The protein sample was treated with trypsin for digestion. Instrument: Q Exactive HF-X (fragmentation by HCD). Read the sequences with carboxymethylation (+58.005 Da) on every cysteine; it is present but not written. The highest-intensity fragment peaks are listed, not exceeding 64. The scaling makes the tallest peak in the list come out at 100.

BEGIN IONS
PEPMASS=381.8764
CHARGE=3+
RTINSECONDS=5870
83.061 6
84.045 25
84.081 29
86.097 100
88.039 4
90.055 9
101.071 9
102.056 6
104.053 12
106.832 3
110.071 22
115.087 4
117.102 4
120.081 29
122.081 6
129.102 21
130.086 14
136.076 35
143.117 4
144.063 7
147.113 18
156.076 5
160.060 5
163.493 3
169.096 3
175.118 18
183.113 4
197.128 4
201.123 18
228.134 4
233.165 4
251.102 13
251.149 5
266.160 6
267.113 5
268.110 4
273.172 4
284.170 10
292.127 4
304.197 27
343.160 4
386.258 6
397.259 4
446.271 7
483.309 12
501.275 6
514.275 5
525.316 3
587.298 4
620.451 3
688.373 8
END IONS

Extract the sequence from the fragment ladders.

The neutral mass is 1142.607 Da for the 3+ precursor at m/z 381.8764.

Stepping through the y ions from the C-terminus, beginning from water plus a proton (19.018):
y1 147.113: +128.095 = K
y2 284.170: +137.057 = H
y3 397.259: +113.089 = L/I
y4 525.316: +128.057 = Q
y5 688.373: +163.057 = Y
MH+ exceeds the last y ion by 455.24, corresponding to a gap (residues unknown)

The b series is read from the N-terminus and starts from a proton (1.007):
b2 228.134: +227.127 = perhaps A + R, or L/I + N, or Q + V (order unknown)
b3 343.160: +115.026 = D

From b 343.160, y 688.373 and the neutral mass: 113.09 = L/I

Putting the steps together: [gap 227.127]DLYQLHK. This is not a full sequence. L is written for L/I.

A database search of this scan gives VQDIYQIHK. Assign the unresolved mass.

- VQ: calculated 227.127, observed 227.127
Its calculated mass is 1142.608 Da, and the precursor gives 1142.607.

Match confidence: 0.99
Fragment matches:
147.113,y1
284.170,y2
397.259,y3
525.316,y4
688.373,y5
228.134,b2
343.160,b3
129.102,y1-H2O
130.086,y1-NH3
266.160,y2-H2O
84.045,imm. Q-NH3
84.081,imm. K-NH3
86.097,imm. L/I
88.039,imm. D
101.071,imm. Q
110.071,imm. H
136.076,imm. Y